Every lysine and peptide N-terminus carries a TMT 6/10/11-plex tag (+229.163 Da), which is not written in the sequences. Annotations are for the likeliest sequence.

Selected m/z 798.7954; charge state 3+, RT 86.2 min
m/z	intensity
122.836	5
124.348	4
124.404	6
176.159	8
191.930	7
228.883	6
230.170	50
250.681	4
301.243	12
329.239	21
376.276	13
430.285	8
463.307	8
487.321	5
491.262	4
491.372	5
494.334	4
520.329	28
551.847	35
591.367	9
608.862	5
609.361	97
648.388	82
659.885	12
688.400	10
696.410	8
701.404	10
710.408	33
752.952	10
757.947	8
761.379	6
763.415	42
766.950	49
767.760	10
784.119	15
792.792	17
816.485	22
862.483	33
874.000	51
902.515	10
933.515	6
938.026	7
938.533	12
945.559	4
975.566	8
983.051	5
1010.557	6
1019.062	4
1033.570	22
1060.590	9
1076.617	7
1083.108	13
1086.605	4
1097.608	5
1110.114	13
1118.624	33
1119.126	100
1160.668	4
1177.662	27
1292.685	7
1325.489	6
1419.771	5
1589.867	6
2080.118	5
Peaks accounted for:
- y1, 376.276
- y2, 463.307
- y3, 520.329
- y4, 591.367
- y5, 648.388
- y6, 763.415
- y7, 862.483
- y8, 975.566
- y9, 1076.617
- y10, 1177.662
- y11, 1292.685
- y14++, 933.515
- y15++, 983.051
- y16++, 1033.570
- b1, 329.239
- b2, 430.285
- b5++, 494.334
- b6++, 551.847
- b7++, 609.361
- b8++, 659.885
- b9++, 710.408
- b10++, 766.950
- b11++, 816.485
- b12++, 874.000
- b13++, 902.515
- b14++, 938.026
- b9-H2O++, 701.404
- b10-H2O++, 757.947
- a1, 301.243
- p-H2O+++, 792.792
- tag ion, 230.170
- b14++ 13C, 938.533
Candidates, best first:
  VTVTKDDTTIVDGAGSK [99%]
Calculated monoisotopic mass: 2393.3622 Da
Mass error: +0.9 ppm
Protein match: Chaperonin GroEL (groL, A0AAP8J127)
Position in protein: 321-337
Organism: Lacticaseibacillus rhamnosus
Observed mass: 2393.364 Da
Stretches of unproven order: T4-K5

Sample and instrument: Derived from Lacticaseibacillus rhamnosus. Sample details: strain: BS-Pro-8 (KCTC 15876BP); material: bacterial vesicles (extracellular vesicles and cell-derived vesicles, pooled); method: TMT 6-plex, nano-LC C18, Orbitrap Exploris 480; tmt channels: extracellular vesicles and cell-derived vesicles. Protein cleavage by trypsin. Precursors were fragmented using HCD.